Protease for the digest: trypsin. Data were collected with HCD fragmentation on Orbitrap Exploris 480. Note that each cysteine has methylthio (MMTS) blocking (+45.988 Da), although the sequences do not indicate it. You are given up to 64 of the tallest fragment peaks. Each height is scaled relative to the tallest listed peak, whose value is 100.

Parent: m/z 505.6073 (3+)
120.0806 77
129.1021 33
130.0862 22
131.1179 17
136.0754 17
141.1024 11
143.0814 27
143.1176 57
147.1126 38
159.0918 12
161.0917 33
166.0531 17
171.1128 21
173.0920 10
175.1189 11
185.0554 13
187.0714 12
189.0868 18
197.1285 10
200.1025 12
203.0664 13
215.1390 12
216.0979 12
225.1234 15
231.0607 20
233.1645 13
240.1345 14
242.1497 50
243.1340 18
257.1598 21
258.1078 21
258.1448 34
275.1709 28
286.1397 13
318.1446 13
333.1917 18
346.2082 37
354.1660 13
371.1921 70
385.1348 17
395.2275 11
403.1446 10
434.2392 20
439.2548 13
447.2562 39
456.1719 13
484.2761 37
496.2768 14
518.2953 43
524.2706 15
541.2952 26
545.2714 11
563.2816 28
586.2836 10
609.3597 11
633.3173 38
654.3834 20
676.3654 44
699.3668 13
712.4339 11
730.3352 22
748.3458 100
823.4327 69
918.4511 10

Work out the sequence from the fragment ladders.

The neutral mass calculated from the precursor m/z 505.6073 and charge 3+ is 1513.800 Da.

From the C-terminus, the y series, with water plus one proton (19.018) as its origin:
y1 147.1126: +128.0948 = K
y2 275.1709: +128.0583 = Q
y3 346.2082: +71.0373 = A
y4 447.2562: +101.0480 = T
y5 518.2953: +71.0391 = A
y6 633.3173: +115.0220 = D
y7 748.3458: +115.0285 = D
y9 918.4511: +170.1053 = a gap consistent with A + V, or G + L/I
From the last y ion to the whole peptide (MH+): 596.36 = residues left unassigned

b series, reading in from the N-terminus, initial value a proton (1.007):
b2 242.1497: +241.1424 = a gap consistent with L/I + Q
b3 371.1921: +129.0424 = E
b4 484.2761: +113.0840 = L/I
b6 654.3834: +170.1073 = a gap consistent with A + V, or G + L/I

The complement of y 918.4511 lies 113.09 from b 484.2761: L/I
The complement of y 918.4511 lies 57.02 from b 654.3834: G
The complement of y 748.3458 lies 113.09 from b 654.3834: L/I

Combined: [gap 241.1424]ELLGLDDATAQK. These steps give only the mass of each gap. Each L may be isoleucine.

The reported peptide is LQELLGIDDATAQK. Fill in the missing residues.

Gap 241.1424 -> LQ (241.143)
Peptide mass: 1513.799 Da (calculated).

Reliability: 99%
Matched peaks:
| m/z | ion |
|---|---|
| 129.10 | y1-H2O |
| 130.09 | y1-NH3 |
| 147.11 | y1 |
| 225.12 | b2-NH3 |
| 242.15 | b2 |
| 257.16 | y2-H2O |
| 258.14 | y2-NH3 |
| 275.17 | y2 |
| 286.14 | int(GID) |
| 346.21 | y3 |
| 354.17 | b3-NH3 |
| 371.19 | b3 |
| 403.14 | int(DDAT) |
| 447.26 | y4 |
| 484.28 | b4 |
| 518.30 | y5 |
| 633.32 | y6 |
| 654.38 | b6 |
| 730.34 | y7-H2O |
| 748.35 | y7 |
| 918.45 | y9 |